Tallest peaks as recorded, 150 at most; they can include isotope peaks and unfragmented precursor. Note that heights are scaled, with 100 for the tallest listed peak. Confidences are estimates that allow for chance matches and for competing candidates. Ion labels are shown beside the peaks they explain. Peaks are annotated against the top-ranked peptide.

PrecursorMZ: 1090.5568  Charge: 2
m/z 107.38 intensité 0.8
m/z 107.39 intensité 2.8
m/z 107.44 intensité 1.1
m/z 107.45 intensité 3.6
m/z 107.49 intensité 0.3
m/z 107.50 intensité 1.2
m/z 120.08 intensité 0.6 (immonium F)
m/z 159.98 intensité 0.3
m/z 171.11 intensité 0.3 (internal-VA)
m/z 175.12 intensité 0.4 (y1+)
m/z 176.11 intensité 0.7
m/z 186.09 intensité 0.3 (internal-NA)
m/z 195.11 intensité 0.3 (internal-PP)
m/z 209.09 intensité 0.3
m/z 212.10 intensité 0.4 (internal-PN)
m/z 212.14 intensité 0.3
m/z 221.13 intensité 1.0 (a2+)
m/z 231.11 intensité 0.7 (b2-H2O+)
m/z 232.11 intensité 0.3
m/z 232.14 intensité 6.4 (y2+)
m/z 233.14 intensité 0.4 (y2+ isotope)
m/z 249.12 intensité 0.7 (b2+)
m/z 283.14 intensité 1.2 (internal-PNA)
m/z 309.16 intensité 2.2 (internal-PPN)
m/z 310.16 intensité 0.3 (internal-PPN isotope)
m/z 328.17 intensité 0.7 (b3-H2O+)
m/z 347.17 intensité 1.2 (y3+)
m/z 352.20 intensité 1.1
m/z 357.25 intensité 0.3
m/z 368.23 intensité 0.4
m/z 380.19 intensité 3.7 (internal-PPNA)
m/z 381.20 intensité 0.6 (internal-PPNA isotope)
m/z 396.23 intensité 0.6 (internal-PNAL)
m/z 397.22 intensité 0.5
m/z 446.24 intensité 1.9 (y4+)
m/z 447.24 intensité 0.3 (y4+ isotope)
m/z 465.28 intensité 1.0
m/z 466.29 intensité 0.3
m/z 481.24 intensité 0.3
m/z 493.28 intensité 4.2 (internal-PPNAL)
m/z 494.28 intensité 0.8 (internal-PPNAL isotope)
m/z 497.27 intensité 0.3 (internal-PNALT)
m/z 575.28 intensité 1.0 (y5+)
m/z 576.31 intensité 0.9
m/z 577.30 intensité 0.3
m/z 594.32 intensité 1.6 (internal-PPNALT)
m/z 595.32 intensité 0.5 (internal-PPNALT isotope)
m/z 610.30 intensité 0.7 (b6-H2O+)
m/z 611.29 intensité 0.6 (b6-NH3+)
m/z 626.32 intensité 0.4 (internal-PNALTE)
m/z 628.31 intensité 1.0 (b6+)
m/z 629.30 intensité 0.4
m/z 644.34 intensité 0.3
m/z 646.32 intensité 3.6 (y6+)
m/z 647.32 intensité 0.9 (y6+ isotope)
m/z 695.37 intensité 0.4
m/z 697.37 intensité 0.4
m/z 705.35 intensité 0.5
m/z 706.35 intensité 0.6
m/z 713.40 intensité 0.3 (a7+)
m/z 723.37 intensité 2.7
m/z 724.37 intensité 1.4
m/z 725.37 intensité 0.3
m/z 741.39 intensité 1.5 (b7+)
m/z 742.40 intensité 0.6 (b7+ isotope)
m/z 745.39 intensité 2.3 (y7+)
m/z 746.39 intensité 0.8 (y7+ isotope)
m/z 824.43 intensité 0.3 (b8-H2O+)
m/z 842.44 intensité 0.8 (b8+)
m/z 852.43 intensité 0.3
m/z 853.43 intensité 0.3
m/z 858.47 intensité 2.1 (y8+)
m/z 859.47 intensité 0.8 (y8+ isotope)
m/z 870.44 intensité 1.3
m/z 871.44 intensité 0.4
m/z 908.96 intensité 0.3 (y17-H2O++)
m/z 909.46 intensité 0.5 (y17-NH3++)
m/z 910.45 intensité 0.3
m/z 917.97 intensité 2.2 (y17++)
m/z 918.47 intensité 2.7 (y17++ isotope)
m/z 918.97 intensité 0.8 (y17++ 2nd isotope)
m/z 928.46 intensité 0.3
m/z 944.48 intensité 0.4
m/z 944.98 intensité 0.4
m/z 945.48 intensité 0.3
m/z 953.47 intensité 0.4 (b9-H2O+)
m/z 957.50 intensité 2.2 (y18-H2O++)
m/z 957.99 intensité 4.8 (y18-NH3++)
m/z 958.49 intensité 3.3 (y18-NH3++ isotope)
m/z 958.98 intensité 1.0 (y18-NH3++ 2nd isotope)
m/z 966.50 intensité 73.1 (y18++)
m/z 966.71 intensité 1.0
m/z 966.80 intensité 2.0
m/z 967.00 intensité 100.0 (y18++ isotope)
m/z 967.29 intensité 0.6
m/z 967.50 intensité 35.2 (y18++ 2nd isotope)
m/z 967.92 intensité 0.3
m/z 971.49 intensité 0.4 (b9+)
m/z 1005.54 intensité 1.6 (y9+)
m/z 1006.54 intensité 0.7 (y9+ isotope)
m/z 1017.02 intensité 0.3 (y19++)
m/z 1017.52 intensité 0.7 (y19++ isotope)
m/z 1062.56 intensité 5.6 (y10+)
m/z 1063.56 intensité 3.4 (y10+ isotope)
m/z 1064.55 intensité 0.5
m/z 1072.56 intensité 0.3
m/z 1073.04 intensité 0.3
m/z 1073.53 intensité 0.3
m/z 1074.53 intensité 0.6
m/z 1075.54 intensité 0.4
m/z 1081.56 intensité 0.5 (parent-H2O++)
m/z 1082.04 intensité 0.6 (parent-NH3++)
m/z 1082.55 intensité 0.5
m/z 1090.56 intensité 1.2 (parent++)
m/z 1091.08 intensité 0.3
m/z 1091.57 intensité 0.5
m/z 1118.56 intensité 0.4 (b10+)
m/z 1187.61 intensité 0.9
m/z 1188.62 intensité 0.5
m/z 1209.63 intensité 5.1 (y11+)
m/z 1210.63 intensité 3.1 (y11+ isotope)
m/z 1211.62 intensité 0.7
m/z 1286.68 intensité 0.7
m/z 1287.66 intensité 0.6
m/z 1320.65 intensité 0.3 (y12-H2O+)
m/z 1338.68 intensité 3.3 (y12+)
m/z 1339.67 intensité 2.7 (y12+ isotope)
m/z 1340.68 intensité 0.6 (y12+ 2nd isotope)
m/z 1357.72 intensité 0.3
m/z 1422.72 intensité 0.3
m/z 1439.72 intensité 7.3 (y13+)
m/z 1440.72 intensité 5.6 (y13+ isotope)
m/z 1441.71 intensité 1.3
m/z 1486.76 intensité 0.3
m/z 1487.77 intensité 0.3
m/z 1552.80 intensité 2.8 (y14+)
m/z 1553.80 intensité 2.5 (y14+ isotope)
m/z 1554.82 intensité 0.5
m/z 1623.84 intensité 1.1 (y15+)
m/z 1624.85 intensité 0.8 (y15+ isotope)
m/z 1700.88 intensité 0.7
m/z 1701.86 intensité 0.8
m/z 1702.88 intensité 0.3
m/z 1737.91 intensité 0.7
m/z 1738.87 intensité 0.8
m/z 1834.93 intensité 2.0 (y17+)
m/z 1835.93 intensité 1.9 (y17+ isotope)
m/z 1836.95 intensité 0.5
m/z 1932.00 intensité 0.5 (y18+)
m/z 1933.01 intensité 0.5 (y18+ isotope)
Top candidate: FTPPNALTEFGFLVAEVDGR
Posterior probability: 99%
Explained intensity: 88%
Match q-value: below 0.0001
Species: Cellulophaga lytica
Neutral mass: 2179.099 Da
Residues whose order the peaks leave open: P4-N5

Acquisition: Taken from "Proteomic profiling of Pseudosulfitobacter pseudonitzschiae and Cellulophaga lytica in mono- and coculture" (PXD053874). Species listed for the study: Cellulophaga lytica and Pseudosulfitobacter pseudonitzschiae. Experimental condition: material: cells from agar colonies; medium: RMAR agar (1.2% agar). Protease for the digest: trypsin. The spectra come from Orbitrap Exploris 480, and fragmentation was by HCD.